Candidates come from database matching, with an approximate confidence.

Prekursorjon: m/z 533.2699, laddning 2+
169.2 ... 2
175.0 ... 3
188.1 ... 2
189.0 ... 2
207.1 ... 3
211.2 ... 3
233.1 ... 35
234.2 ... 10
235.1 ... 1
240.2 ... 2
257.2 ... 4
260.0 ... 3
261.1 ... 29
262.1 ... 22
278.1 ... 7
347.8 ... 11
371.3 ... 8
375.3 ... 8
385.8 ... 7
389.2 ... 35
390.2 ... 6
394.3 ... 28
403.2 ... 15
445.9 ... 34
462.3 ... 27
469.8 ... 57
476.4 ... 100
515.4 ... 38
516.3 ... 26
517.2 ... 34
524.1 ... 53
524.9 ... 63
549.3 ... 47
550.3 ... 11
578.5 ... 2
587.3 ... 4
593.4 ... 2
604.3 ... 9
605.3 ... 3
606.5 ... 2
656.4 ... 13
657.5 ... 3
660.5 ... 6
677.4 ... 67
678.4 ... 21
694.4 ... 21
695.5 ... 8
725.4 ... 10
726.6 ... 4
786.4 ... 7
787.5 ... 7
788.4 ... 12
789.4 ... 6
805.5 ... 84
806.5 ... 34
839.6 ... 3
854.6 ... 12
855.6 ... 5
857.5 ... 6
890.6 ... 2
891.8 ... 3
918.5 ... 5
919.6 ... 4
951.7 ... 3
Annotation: 175.0 y1 | 233.1 a2 | 261.1 b2 | 371.3 b3-H2O | 375.3 y3 | 389.2 b3 | 390.2 b3 M+1 | 394.3 y7-H2O^2 | 403.2 y7^2 | 462.3 y4 | 517.2 b4 | 524.1 p-H2O^2 | 549.3 y5 | 550.3 y5 M+1 | 587.3 b5-NH3 | 604.3 b5 | 605.3 b5 M+1 | 677.4 y6 | 678.4 y6 M+1 | 786.4 b7-H2O | 788.4 y7-NH3 | 789.4 y7-NH3 M+1 | 805.5 y7 | 806.5 y7 M+1
First choice: [+26.0157]-SFQQSSLSR - 65%
Observed mass: 1064.525 Da

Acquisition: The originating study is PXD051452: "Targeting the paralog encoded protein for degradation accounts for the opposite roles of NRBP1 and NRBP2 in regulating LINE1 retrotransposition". The biological material was derived from Homo sapiens. Sample details: strain: MCF-7; material: cells; extract: immunoprecipitate, in-gel trypsin digest. Digestion was done with trypsin. Fragment m/z values are accurate only to about 0.5.